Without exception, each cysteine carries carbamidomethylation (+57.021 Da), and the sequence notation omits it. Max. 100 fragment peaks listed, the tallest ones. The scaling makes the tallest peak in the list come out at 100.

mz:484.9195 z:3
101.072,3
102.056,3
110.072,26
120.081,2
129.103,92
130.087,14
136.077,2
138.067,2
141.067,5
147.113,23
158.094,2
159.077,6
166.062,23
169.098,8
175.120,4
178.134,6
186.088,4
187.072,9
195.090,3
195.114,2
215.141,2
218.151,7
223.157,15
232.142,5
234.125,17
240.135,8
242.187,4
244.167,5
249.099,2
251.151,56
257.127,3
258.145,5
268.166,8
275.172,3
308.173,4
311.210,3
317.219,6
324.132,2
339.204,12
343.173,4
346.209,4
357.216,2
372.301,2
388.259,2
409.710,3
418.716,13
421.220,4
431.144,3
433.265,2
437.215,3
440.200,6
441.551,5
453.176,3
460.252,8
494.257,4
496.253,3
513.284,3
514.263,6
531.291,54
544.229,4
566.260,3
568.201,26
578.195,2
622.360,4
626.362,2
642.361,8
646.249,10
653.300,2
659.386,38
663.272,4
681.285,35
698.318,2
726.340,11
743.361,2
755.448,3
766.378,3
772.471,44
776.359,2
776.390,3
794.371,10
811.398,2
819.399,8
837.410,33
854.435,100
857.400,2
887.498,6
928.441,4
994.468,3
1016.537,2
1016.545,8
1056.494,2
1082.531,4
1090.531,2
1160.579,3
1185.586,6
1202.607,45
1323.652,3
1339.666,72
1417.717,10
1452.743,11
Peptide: LHGEEDLKANAQK (confident)
Mods: none
Monoisotopic mass: 1451.7369 Da
Precursor error: -0.1 ppm
Source protein: Anthranilate phosphoribosyltransferase (trpD, A0A3R8Z0A7)
Position in protein: 498-510
Observed mass: 1451.737 Da
Residues the ladder does not order: none
Marked peaks: 101.072 (immonium Q), 102.056 (immonium E), 110.072 (immonium H), 129.103 (y1-18), 130.087 (y1-17), 147.113 (y1), 158.094 (internal-AN-28), 159.077 (internal-GE-28), 186.088 (internal-AN), 187.072 (internal-GE), 195.090 (internal-HG), 223.157 (a2), 242.187 (internal-LK), 251.151 (b2), 257.127 (internal-ANA), 258.145 (y2-17), 275.172 (y2), 308.173 (b3), 324.132 (internal-HGE), 346.209 (y3), 357.216 (internal-DLK), 431.144 (internal-GEED), 437.215 (b4), 453.176 (internal-HGEE), 460.252 (y4), 514.263 (y5-17), 531.291 (y5), 566.260 (b5), 642.361 (y6-17), 659.386 (y6), 663.272 (b6-18), 681.285 (b6), 755.448 (y7-17), 766.378 (a7), 772.471 (y7), 776.359 (b7-18), 794.371 (b7), 887.498 (y8), 1016.537 (y9), 1090.531 (b10-17), 1160.579 (b11-18), 1185.586 (y11-17), 1202.607 (y11), 1339.666 (y12), 1452.743 (p)

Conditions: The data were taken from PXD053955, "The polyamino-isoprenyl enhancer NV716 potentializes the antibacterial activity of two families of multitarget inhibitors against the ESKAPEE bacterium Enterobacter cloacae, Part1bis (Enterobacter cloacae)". Source organism: Enterobacter cloacae. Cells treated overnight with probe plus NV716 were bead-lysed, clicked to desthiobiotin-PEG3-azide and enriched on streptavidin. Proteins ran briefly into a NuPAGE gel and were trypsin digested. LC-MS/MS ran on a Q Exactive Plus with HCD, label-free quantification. The sample: strain: ATCC 23355; material: cell lysate; extract: streptavidin enrichment of click-labelled proteins. Peptides were generated by digestion with trypsin. Instrument of acquisition: Q Exactive Plus. The software merged each recognised isotope cluster into one peak at charge 1.